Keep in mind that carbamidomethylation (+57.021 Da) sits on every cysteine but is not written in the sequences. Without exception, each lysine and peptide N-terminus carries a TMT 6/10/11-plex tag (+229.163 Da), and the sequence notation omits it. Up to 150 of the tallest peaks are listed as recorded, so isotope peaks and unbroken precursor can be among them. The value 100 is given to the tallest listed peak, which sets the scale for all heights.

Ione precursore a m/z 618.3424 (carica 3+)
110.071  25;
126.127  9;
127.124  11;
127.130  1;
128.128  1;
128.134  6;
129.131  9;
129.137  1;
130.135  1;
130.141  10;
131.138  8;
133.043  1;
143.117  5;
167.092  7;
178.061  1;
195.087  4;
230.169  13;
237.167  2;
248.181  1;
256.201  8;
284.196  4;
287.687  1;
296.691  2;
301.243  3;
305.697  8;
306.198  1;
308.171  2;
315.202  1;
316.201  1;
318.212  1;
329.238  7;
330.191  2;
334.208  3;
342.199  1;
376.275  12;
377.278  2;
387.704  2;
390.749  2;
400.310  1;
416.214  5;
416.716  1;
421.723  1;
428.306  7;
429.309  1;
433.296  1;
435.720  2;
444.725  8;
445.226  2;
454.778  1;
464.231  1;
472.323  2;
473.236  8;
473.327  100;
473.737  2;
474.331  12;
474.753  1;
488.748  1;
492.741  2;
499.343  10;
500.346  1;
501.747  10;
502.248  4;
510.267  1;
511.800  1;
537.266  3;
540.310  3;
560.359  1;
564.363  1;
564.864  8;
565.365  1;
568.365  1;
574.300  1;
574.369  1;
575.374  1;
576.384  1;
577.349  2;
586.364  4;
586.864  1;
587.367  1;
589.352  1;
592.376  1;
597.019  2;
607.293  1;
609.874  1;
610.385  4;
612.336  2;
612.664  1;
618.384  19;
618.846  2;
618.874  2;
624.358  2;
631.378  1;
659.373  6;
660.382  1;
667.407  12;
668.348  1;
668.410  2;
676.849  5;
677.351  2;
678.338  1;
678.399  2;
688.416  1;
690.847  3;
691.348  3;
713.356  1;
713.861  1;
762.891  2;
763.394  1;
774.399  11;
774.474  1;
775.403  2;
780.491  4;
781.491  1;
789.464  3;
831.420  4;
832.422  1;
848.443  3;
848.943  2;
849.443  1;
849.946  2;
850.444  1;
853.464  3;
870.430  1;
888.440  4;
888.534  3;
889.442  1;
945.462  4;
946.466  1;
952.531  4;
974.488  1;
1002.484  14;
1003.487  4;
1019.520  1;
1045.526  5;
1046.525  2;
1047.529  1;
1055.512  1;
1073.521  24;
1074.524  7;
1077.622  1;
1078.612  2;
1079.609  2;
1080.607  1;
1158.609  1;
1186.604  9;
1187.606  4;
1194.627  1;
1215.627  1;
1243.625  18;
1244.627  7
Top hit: VVACDGGGGALGHPK (99%)
Modified residues: only the fixed ones
Formula: C74[13C]8H135N21[15N]2O23S
Calculated mass: 1852.0031 Da
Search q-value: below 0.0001
From protein: NADH dehydrogenase [ubiquinone] iron-sulfur protein 6, mitochondrial (NDUFS6, A0ABI7VNU6)
Protein positions: 84-98
Neutral mass: 1852.005 Da
Assigned peaks: 110.071 (Imm-H), 126.127 (tag reporter), 127.124 (tag reporter), 127.130 (tag reporter), 128.128 (tag reporter), 128.134 (tag reporter), 129.131 (tag reporter), 129.137 (tag reporter), 130.135 (tag reporter), 130.141 (tag reporter), 131.138 (tag reporter), 133.043 (Imm-C(cam)), 167.092 (int. GH-CO), 195.087 (int. GH), 230.169 (tag ion), 237.167 (y2++), 301.243 (a1), 305.697 (y3++), 306.198 (y3++ M+1), 308.171 (int. LGH), 329.238 (b1), 334.208 (y4++), 376.275 (y1), 377.278 (y1 M+1), 390.749 (y5++), 400.310 (a2), 428.306 (b2), 429.309 (b2 M+1), 454.778 (y7++), 473.327 (y2), 474.331 (y2 M+1), 499.343 (b3), 500.346 (b3 M+1), 511.800 (y9++), 540.310 (y10++), 592.376 (y3-H2O), 610.385 (y3), 612.336 (p-H2O+++), 631.378 (a4), 659.373 (b4), 660.382 (b4 M+1), 667.407 (y4), 668.410 (y4 M+1), 690.847 (b13++), 691.348 (b13++ M+1), 713.356 (y13++), 713.861 (y13++ M+1), 762.891 (y14++), 763.394 (y14++ M+1), 774.399 (b5), 775.403 (b5 M+1), 780.491 (y5), 781.491 (y5 M+1), 831.420 (b6), 832.422 (b6 M+1), 870.430 (b7-H2O), 888.440 (b7), 889.442 (b7 M+1), 945.462 (b8), 946.466 (b8 M+1), 974.488 (a9), 1002.484 (b9), 1003.487 (b9 M+1), 1045.526 (a10), 1046.525 (a10 M+1), 1047.529 (a10 M+2), 1055.512 (b10-H2O), 1073.521 (b10), 1074.524 (b10 M+1), 1158.609 (a11), 1186.604 (b11), 1187.606 (b11 M+1), 1215.627 (a12), 1243.625 (b12), 1244.627 (b12 M+1)

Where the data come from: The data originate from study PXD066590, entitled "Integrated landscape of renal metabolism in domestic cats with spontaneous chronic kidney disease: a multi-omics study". Sample: Felis catus. Experimental condition: material: kidney cortex. For digestion, trypsin was used. The mass spectrometer was Orbitrap Fusion Lumos.